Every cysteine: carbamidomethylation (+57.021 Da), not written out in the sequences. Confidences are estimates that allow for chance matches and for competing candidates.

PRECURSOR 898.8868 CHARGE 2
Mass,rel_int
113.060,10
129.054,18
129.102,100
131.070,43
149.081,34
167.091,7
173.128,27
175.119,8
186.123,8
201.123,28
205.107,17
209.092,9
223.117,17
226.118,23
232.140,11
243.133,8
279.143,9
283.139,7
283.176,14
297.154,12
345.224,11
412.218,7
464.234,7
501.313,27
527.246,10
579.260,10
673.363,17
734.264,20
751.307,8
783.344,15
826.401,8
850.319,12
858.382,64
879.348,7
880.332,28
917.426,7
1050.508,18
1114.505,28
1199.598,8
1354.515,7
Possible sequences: {"TVLESGGETGDGDN(deam)DTTK": "90%"}
Modifications: deamidation on N14
Formula: C70H113N19O36
Calculated mass: 1795.7596 Da
Organism: Mus musculus
Measured neutral mass: 1795.759 Da
Order not fixed by the main ion series: T1-V2, L3-E4, S5-D11, G12-D13, D15-K18
Assignments: y4 464.234, y5 579.260, y7 751.307, y14 1354.515, b2 201.123, y1-H2O 129.102, a2 173.128

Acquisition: Organism of origin: Mus musculus. Sample conditions: strain: Fh1-/- clone 1 cell line; material: cells; genotype: Fh1 knockout; time: 48 hours culture; extract: RIME immunoprecipitation, on-bead tryptic digest. Digestion enzyme: trypsin. Fragmentation was carried out by HCD, with Q Exactive HF as the instrument.